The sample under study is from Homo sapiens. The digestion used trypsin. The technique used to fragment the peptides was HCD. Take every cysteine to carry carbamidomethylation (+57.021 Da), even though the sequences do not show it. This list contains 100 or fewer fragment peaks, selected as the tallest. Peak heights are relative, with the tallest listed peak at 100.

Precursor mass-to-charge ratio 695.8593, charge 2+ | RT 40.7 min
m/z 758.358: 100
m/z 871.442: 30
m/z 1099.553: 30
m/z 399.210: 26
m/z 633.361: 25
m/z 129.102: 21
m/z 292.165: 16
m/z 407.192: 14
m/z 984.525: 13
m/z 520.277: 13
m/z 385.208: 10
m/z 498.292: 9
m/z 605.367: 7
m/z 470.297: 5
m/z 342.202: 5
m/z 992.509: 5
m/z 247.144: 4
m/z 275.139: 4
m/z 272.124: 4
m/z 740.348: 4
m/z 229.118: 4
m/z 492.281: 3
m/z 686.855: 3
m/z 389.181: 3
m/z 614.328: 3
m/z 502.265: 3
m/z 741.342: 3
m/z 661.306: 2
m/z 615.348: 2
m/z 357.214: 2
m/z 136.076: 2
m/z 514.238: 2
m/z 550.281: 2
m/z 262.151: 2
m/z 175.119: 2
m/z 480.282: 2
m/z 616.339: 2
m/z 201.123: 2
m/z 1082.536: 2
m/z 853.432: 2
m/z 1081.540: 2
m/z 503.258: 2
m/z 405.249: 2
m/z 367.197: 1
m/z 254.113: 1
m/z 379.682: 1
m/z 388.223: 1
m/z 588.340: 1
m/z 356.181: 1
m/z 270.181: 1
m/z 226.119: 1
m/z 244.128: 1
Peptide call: YKDILPFDHSR
Reliability: moderate, 70%
Alternative assignments: YKN(deam)ILPFDHSR (very weak, 20%)
More than one peptide fits the precursor and some of the fragments.
Measured neutral mass: 1389.704 Da
Fragment ions for the first candidate:
- y1, 175.12
- y2, 262.15
- y3, 399.21
- y4, 514.24
- y5, 661.31
- y6, 758.36
- y6++, 379.68
- y7, 871.44
- y8, 984.53
- y9, 1099.55
- y9++, 550.28
- y10++, 614.33
- b2, 292.17
- b3, 407.19
- b4, 520.28
- b5, 633.36
- b8, 992.51
- y6-H2O, 740.35
- y7-H2O, 853.43
- y9-H2O, 1081.54
- y9-NH3, 1082.54
- b2-NH3, 275.14
- b3-H2O, 389.18
- b4-H2O, 502.27
- b5-H2O, 615.35
- b5-NH3, 616.34
- a4, 492.28
- a5, 605.37
- prec-H2O++, 686.86
- int(DI-CO), 201.12
- int(DI), 229.12
- int(KD), 244.13
- int(DIL), 342.20
- int(KDI), 357.21
- int(KDIL), 470.30
- Imm-Y, 136.08